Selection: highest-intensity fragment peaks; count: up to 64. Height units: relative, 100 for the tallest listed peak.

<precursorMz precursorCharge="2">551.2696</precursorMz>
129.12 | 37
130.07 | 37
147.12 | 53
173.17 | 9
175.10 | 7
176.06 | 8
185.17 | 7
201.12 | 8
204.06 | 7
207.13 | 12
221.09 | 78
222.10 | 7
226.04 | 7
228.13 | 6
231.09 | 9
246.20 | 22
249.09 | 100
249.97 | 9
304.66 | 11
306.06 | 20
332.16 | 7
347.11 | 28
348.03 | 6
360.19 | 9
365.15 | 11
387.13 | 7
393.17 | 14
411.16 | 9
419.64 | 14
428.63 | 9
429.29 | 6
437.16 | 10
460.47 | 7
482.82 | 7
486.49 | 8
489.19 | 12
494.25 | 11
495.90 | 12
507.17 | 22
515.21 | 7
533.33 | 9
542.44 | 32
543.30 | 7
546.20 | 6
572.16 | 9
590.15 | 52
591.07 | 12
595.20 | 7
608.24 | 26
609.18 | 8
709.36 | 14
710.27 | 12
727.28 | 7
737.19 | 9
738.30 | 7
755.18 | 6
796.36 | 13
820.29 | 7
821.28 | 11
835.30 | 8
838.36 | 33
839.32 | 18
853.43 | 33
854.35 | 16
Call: (-17.03)-QHGSNTFTVK (very high)
Mods: ammonia loss on the N-terminus; Molecular formula: C48H72N14O16; Precursor mass error: -0.4 ppm; Bonds covered: 9 of 9; From protein: Myc box-dependent-interacting protein 1 (Bin1, O08839); Taxon: Rattus norvegicus; Observed mass: 1100.525 Da; Residues the ladder does not order: none
Assigned peaks: y1-H2O at 129.12; y1 at 147.12; a2 at 221.09; y2-H2O at 228.13; b2-H2O at 231.09; y2 at 246.20; b2 at 249.09; b6(2+) at 304.66; b3 at 306.06; y3 at 347.11; a4 at 365.15; b4 at 393.17; b5-H2O at 489.19; y4 at 494.25; y9(2+) at 495.90; b5 at 507.17; parent-H2O(2+) at 542.44; b6-H2O at 590.15; b6-H2O 13C at 591.07; y5 at 595.20; b6 at 608.24; b6 13C at 609.18; y6 at 709.36; a7 at 727.28; b7 at 755.18; y7 at 796.36; b8-H2O at 838.36; y8 at 853.43; y8 13C at 854.35

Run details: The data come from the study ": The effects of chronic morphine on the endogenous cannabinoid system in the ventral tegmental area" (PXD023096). organism=Rattus norvegicus. Ventral tegmental area tissue was lysed in RIPA buffer; 100 µg protein was run on SDS-PAGE, each lane cut into 7 slices, in-gel trypsin digested and C18 desalted. NanoLC-ESI-MS/MS in positive mode on an Orbitrap Fusion Lumos; label-free quantification in Progenesis QI. Note that the instrument was Orbitrap Fusion Lumos. Fragment masses are of low resolution, good to about 0.5 m/z.